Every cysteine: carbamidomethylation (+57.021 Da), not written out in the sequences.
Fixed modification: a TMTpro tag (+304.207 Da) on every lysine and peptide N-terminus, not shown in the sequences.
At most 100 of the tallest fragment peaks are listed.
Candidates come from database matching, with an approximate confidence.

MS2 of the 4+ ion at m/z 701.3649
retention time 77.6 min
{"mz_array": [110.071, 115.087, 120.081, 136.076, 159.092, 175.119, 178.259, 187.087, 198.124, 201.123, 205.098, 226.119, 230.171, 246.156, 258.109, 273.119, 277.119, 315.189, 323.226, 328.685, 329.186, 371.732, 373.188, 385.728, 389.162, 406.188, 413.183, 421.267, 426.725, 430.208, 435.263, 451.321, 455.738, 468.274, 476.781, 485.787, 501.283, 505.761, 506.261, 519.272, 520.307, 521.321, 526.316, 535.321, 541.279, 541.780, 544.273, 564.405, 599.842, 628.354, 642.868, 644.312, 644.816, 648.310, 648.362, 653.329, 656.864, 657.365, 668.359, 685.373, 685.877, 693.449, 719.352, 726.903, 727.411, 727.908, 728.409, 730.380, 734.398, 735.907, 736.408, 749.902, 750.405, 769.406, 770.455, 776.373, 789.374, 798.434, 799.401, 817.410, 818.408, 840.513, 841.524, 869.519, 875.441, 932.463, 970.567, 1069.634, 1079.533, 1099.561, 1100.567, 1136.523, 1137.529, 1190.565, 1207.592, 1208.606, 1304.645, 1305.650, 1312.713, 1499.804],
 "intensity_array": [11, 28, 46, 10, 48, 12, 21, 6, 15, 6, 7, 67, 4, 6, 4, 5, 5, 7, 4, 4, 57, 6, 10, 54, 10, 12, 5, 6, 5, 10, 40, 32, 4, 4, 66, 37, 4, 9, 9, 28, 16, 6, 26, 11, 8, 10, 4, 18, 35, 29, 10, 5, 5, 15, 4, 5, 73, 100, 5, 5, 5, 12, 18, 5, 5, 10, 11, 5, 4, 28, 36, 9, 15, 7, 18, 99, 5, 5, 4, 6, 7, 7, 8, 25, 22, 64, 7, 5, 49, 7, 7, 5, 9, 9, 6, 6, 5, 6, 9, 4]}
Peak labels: [(175.119, "y1"), (246.156, "y2"), (406.188, "y3"), (519.272, "y4"), (648.310, "y5"), (719.352, "y6"), (776.373, "y7"), (875.441, "y8"), (932.463, "y9"), (1079.533, "y10"), (1207.592, "y11"), (1304.645, "y12"), (520.307, "b2"), (657.365, "b3"), (329.186, "b3++"), (770.455, "b4"), (385.728, "b4++"), (869.519, "b5"), (435.263, "b5++"), (970.567, "b6"), (485.787, "b6++"), (1069.634, "b7"), (535.321, "b7++"), (599.842, "b8++"), (628.354, "b9++"), (1312.713, "b10"), (656.864, "b10++"), (749.902, "b11++"), (798.434, "b12++"), (389.162, "y3-NH3"), (1190.565, "y11-NH3"), (644.312, "y12-NH3++"), (476.781, "b6-H2O++"), (526.316, "b7-H2O++"), (1305.650, "b22-H2O++"), (841.524, "a5"), (198.124, "internal PQ-CO"), (201.123, "internal VT"), (205.098, "internal FG"), (226.119, "internal PQ"), (258.109, "internal GAE"), (373.188, "internal PQF"), (430.208, "internal PQFG"), (110.071, "H immonium"), (120.081, "F immonium"), (159.092, "W immonium"), (644.816, "y12-NH3++ isotope"), (750.405, "b11++ isotope"), (1208.606, "y11 isotope")]
Shortlist:
* TNHLVTVEGGWPQFGVGAEICAR - firm, 99%
Calculated monoisotopic mass: 2801.4244 Da | Cleavages seen: 21 of 22 | Protein match: Pyruvate dehydrogenase E1 component subunit beta, mitochondrial (Pdhb, Q9D051) | Residues: 286-308 | Measured neutral mass: 2801.430 Da | Order not fixed by the main ion series: T1-N2

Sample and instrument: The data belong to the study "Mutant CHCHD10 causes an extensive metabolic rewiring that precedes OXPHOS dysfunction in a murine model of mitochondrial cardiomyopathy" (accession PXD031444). The sample under study is from Mus musculus. Conditions of this sample: material: heart. Enzyme used for proteolysis: trypsin. Data were collected with HCD fragmentation on Orbitrap Fusion Lumos.